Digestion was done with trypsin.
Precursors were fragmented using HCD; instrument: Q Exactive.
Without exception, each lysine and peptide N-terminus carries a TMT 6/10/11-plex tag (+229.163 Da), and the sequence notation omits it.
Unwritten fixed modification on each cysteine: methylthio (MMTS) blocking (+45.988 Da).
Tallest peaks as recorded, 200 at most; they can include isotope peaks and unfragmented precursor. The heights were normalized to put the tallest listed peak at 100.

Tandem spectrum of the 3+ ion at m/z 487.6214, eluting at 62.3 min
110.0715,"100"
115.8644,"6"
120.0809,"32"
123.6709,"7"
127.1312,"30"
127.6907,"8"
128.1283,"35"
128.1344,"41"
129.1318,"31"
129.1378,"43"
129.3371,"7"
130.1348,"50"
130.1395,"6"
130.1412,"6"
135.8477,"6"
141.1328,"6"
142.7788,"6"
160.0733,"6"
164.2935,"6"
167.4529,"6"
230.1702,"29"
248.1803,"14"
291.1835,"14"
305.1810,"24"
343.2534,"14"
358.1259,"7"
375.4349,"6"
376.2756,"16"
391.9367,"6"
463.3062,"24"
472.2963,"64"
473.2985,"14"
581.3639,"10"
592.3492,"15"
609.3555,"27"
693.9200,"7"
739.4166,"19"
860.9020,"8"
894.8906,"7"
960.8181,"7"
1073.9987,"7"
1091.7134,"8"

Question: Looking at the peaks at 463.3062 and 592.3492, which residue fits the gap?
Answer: Here the gap is 129.0430, a match for glutamate (E) with its residue mass of 129.0426.

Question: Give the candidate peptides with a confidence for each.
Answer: LEHLFESK 99%

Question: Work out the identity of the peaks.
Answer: H immonium = 110.0715, F immonium = 120.0809, reporter = 127.1312, reporter = 128.1283, reporter = 128.1344, reporter = 129.1318, reporter = 129.1378, reporter = 130.1348, reporter = 130.1395, reporter = 130.1412, intact tag = 230.1702, b(3) 2+ = 305.1810, b(1) = 343.2534, y(1) = 376.2756, y(2) = 463.3062, b(2) = 472.2963, b(2) M+1 = 473.2985, a(3) = 581.3639, y(3) = 592.3492, b(3) = 609.3555, y(4) = 739.4166

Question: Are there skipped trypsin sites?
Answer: None.

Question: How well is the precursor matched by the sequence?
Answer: A theoretical m/z of 487.6220 puts the error at -1.2 ppm.